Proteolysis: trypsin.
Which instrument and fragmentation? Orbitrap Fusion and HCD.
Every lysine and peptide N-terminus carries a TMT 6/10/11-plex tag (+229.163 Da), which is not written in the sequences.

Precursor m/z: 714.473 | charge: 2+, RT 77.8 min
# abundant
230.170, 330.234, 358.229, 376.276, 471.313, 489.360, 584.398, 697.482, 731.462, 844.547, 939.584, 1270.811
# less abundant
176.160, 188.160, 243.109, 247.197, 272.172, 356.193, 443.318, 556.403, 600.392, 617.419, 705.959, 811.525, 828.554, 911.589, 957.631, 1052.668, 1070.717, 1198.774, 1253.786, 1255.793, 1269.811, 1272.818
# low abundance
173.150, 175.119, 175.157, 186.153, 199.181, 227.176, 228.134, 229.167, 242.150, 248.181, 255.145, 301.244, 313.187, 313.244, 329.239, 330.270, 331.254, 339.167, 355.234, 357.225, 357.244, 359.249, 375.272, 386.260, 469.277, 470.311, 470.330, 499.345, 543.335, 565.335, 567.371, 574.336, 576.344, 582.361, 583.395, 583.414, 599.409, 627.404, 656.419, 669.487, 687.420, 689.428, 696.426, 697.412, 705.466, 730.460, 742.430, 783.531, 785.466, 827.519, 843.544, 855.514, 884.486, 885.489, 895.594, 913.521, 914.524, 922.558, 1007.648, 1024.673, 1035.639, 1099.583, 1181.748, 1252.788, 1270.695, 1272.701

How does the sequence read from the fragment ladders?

Taking the precursor at m/z 714.473 with its charge of 2+, we get a neutral mass of 1426.931 Da.

We read the y series from the C-terminus, starting from water plus a proton (19.018):
y1 376.276: +357.258 = K(+229.16)
y2 489.360: +113.084 = L/I
y3 617.419: +128.059 = Q
y4 731.462: +114.043 = N
y5 844.547: +113.085 = L/I
y6 957.631: +113.084 = L/I
y7 1070.717: +113.086 = L/I
Intact peptide (MH+) less the final y ion: 357.22 = Q with the terminal +229.16

b ladder from the N-terminus, baseline proton = 1.007:
b1 358.229: +357.222 = Q with the terminal +229.16
b2 471.313: +113.084 = L/I
b3 584.398: +113.085 = L/I
b4 697.482: +113.084 = L/I
b5 811.525: +114.043 = N
b6 939.584: +128.059 = Q
b7 1052.668: +113.084 = L/I
Final b -> MH+ less water: 357.26 = K(+229.16)

The match is the peptide QLIINQIK. Its calculated mass is 1426.928 Da. The ladders do not distinguish L from I.

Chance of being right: 99%
Marked peaks: internal LI-CO at 199.181, internal LI at 227.176, internal IN at 228.134, tag ion at 230.170, internal QI at 242.150, internal NQ at 243.109, a1 at 330.234, internal INQ at 356.193, b1 at 358.229, y1-NH3 at 359.249, y1 at 376.276, a2 at 443.318, internal IINQ at 469.277, b2 at 471.313, y2 at 489.360, a3 at 556.403, b3-NH3 at 567.371, b3 at 584.398, y3-H2O at 599.409, y3-NH3 at 600.392, y3 at 617.419, a4 at 669.487, b4 at 697.482, precursor-H2O++ at 705.466, precursor-NH3++ at 705.959, y4 at 731.462, a5 at 783.531, b5 at 811.525, y5-NH3 at 827.519, y5 at 844.547, a6 at 911.589, b6-NH3 at 922.558, b6 at 939.584, y6 at 957.631, a7 at 1024.673, b7-NH3 at 1035.639, b7 at 1052.668, y7 at 1070.717